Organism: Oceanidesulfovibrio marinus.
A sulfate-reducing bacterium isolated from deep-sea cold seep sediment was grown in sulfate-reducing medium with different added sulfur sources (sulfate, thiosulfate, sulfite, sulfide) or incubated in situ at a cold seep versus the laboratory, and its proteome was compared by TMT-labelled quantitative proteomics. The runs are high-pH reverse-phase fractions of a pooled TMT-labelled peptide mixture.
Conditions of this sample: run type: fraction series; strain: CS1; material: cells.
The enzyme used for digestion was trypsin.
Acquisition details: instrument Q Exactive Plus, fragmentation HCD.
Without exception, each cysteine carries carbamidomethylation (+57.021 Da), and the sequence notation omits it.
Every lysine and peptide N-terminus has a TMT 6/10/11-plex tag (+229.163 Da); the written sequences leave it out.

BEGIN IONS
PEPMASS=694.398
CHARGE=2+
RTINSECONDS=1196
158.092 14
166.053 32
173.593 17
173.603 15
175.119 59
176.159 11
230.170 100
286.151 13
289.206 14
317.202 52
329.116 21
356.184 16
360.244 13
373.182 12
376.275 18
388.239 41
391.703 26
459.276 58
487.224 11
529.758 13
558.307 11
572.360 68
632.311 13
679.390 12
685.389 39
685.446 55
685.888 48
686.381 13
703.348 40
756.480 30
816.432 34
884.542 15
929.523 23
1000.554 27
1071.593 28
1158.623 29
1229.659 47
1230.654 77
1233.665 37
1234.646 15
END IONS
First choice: SAALIAQNSGAR
Match probability: 99%
Alternative assignments: -
Calculated monoisotopic mass: 1386.7782 Da
Backbone bonds with an ion: 8 of 11
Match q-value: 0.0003
Annotated peaks:
- 158.092: y1-NH3
- 175.119: y1
- 230.170: tag ion
- 286.151: y3-NH3
- 289.206: a1
- 317.202: b1
- 360.244: a2
- 373.182: y4-NH3
- 388.239: b2
- 459.276: b3
- 487.224: y5-NH3
- 572.360: b4
- 632.311: y6
- 685.389: precursor-H2O(2+)
- 685.446: b5
- 685.888: precursor-NH3(2+)
- 703.348: y7
- 756.480: b6
- 816.432: y8
- 884.542: b7
- 929.523: y9
- 1000.554: y10
- 1071.593: y11